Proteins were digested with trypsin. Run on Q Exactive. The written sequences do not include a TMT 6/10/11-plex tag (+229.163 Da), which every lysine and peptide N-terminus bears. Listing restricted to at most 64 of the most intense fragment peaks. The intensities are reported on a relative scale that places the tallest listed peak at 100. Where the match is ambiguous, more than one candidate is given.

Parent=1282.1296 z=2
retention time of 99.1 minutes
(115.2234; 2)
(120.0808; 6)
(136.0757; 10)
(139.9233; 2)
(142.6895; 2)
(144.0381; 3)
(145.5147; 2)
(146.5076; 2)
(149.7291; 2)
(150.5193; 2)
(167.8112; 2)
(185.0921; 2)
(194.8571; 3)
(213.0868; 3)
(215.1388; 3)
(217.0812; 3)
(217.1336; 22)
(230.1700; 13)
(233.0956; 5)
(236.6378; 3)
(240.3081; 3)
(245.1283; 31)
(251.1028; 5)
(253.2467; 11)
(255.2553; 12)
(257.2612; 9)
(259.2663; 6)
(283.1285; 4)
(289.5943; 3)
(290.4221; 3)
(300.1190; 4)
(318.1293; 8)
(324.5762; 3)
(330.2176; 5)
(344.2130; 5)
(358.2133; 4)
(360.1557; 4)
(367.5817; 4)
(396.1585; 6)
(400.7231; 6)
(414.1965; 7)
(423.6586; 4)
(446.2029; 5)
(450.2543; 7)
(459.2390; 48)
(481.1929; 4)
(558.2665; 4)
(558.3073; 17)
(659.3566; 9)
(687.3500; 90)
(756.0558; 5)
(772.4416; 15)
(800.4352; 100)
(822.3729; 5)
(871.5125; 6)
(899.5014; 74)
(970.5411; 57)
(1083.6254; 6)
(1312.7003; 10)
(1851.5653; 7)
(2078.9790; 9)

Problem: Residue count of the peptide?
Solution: 20 residues.

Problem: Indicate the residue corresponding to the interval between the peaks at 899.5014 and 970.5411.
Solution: The step is 71.0397; alanine (A) has residue mass 71.0371 and matches it.

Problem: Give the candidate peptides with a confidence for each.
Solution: NDVELVAINDPFITTDYMTY (confidence 99%)

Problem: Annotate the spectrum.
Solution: {"y2": 283.1285, "b1": 344.2130, "b2": 459.2390, "b3": 558.3073, "b4": 687.3500, "b5": 800.4352, "b6": 899.5014, "b7": 970.5411, "b8": 1083.6254, "b10": 1312.7003, "y3-H2O": 396.1585, "a4": 659.3566, "a5": 772.4416, "a6": 871.5125, "int(DP-CO)": 185.0921, "int(DP)": 213.0868, "int(IT)": 215.1388, "int(TD)": 217.0812, "int(PF-CO)": 217.1336, "int(MT)": 233.0956, "int(PF)": 245.1283, "int(TTD-H2O)": 300.1190, "int(TTD)": 318.1293, "int(PFI)": 358.2133, "int(DPF)": 360.1557, "int(AIND)": 414.1965, "int(TTDY)": 481.1929, "immonium F": 120.0808, "immonium Y": 136.0757, "cleaved tag": 230.1700}

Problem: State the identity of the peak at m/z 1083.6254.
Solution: m/z 1083.6254 is b8: the first 8 residues (NDVELVAI), charge 1+.